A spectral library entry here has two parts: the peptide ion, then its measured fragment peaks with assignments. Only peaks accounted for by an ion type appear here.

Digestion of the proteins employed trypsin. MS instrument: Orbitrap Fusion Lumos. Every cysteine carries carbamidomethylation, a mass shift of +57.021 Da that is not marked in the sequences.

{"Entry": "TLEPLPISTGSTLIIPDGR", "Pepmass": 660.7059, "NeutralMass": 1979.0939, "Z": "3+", "ions": [[175.119, 14, "y1"], [183.149, 23, "internal-PL-CO"], [187.144, 67, "a2"], [201.123, 5, "internal-IS"], [211.144, 16, "internal-PL"], [215.139, 44, "b2"], [222.613, 8, "y4++"], [232.141, 59, "y2"], [243.134, 5, "internal-LE"], [298.176, 9, "internal-PIS"], [344.182, 18, "b3"], [421.280, 6, "internal-PLPI"], [427.194, 14, "y4-NH3"], [444.220, 80, "y4"], [554.320, 14, "b5"], [557.303, 68, "y5"], [670.388, 100, "y6"], [764.455, 5, "b7"], [783.470, 34, "y7"], [884.518, 14, "y8"], [971.551, 8, "y9"], [1028.564, 12, "y10"], [1216.649, 26, "y12"], [1426.785, 14, "y14"]]}
Confidence: firm

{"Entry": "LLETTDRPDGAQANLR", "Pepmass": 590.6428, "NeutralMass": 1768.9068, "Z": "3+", "ions": [[175.119, 9, "y1"], [199.180, 16, "a2"], [227.175, 5, "b2"], [729.397, 11, "y7"], [941.479, 13, "y9"], [1097.581, 16, "y10"], [1313.654, 13, "y12"], [1414.701, 44, "y13"], [1525.733, 40, "y14-H2O"], [1543.752, 100, "y14"], [1656.830, 33, "y15"]]}
Confidence: firm

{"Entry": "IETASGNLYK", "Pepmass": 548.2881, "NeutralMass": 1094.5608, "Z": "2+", "ions": [[129.102, 8, "y1-H2O"], [130.086, 4, "y1-NH3"], [136.076, 6, "imm. Y"], [145.097, 4, "internal-TA-CO"], [147.112, 8, "y1"], [173.092, 4, "internal-TA"], [215.139, 53, "a2"], [243.134, 34, "b2"], [259.103, 7, "internal-SGN"], [285.155, 3, "internal-GNL"], [310.176, 14, "y2"], [326.172, 4, "b3-H2O"], [330.141, 2, "internal-ASGN"], [344.185, 5, "b3"], [372.188, 6, "internal-SGNL"], [423.260, 8, "y3"], [520.277, 2, "y4-NH3"], [537.304, 4, "y4"], [594.325, 14, "y5"], [655.306, 7, "b7-H2O"], [673.314, 4, "b7"], [681.356, 42, "y6"], [752.392, 28, "y7"], [835.428, 9, "y8-H2O"], [836.414, 13, "y8-NH3"], [853.440, 100, "y8"], [964.476, 14, "y9-H2O"], [965.465, 7, "y9-NH3"], [982.482, 36, "y9"]]}
Confidence: firm

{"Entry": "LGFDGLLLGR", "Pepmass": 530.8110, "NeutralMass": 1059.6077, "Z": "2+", "ions": [[120.081, 41, "imm. F"], [143.118, 20, "a2"], [171.113, 17, "b2"], [175.119, 27, "y1"], [232.140, 10, "y2"], [286.140, 5, "internal-DGL"], [320.124, 7, "internal-GFD"], [345.226, 17, "y3"], [433.208, 6, "b4"], [458.309, 34, "y4"], [571.394, 11, "y5"], [628.414, 82, "y6"], [743.442, 70, "y7"], [890.508, 33, "y8"], [929.519, 6, "y9-H2O"], [947.534, 100, "y9"]]}
Confidence: firm

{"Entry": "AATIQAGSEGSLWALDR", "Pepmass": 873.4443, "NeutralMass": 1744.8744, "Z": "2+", "ions": [[143.082, 5, "b2"], [175.119, 22, "y1"], [187.144, 11, "internal-TI-CO"], [200.103, 6, "internal-QA"], [215.139, 5, "internal-TI"], [226.119, 24, "b3-H2O"], [242.151, 6, "internal-IQ"], [244.129, 26, "b3"], [273.120, 3, "y2-NH3"], [290.147, 4, "y2"], [313.188, 2, "internal-IQA"], [329.219, 4, "a4"], [339.203, 11, "b4-H2O"], [343.197, 5, "internal-TIQ"], [357.213, 3, "b4"], [386.203, 2, "y3-NH3"], [403.231, 5, "y3"], [467.262, 4, "b5-H2O"], [474.268, 14, "y4"], [643.315, 4, "y5-NH3"], [660.346, 12, "y5"], [773.428, 7, "y6"], [860.462, 7, "y7"], [917.484, 40, "y8"], [1028.515, 2, "y9-H2O"], [1046.526, 17, "y9"], [1133.558, 22, "y10"], [1172.570, 4, "y11-H2O"], [1173.563, 5, "y11-NH3"], [1190.581, 90, "y11"], [1243.606, 8, "y12-H2O"], [1261.620, 100, "y12"], [1371.662, 14, "y13-H2O"], [1372.658, 36, "y13-NH3"], [1389.675, 54, "y13"], [1502.754, 6, "y14"]]}
Confidence: firm

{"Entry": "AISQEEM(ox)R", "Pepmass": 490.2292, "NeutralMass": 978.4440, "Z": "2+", "ions": [[157.134, 56, "a2"], [158.093, 5, "y1-NH3"], [175.119, 28, "y1"], [185.129, 16, "b2"], [244.167, 5, "a3"], [258.155, 6, "y2-CH4SO"], [387.202, 6, "y3-CH4SO"], [400.224, 5, "b4"], [451.201, 4, "y3"], [516.244, 16, "y4-CH4SO"], [529.261, 11, "b5"], [580.240, 20, "y4"], [644.301, 9, "y5-CH4SO"], [691.269, 5, "y5-NH3"], [708.307, 7, "y5"], [731.332, 100, "y6-CH4SO"], [795.333, 49, "y6"]]}
Confidence: firm